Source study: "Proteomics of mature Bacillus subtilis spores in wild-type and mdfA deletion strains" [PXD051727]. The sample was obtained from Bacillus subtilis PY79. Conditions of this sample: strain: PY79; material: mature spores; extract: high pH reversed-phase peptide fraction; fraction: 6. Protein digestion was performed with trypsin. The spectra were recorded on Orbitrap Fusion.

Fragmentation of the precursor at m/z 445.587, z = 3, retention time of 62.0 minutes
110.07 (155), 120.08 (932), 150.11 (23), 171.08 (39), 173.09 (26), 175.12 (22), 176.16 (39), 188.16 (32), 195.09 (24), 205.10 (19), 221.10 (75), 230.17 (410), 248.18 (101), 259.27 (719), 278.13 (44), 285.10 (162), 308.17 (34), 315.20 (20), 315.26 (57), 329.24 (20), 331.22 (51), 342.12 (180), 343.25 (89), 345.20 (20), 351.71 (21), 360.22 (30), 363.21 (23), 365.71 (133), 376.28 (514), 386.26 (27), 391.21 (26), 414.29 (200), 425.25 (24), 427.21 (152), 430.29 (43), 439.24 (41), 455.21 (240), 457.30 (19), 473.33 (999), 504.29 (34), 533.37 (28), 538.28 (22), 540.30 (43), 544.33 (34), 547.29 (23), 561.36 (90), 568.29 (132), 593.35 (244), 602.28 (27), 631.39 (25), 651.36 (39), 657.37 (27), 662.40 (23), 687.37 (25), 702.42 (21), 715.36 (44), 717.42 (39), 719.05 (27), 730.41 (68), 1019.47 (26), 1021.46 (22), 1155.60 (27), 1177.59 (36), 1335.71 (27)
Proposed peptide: M(ox)HGIIFFPK(tmt) [0.95]
Modifications: oxidation on M1 and a TMT 6/10/11-plex tag on K9; Calculated mass: 1333.7420 Da; Explained intensity: 61%; Bonds covered: 7 of 8; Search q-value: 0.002; Protein: Phenolic acid decarboxylase PadC (padC, O07006); Order taken from the database: M1-H2
Ions assigned: 110.07 is imm H, 120.08 is imm F, 195.09 is int. HG, 221.10 is b2-CH4SO, 230.17 is whole tag, 278.13 is b3-CH4SO, 285.10 is b2, 308.17 is int. HGI, 342.12 is b3, 376.28 is y1, 391.21 is b4-CH4SO, 427.21 is a4, 455.21 is b4, 473.33 is y2, 504.29 is b5-CH4SO, 540.30 is a5, 568.29 is b5, 651.36 is b6-CH4SO, 687.37 is a6, 715.36 is b6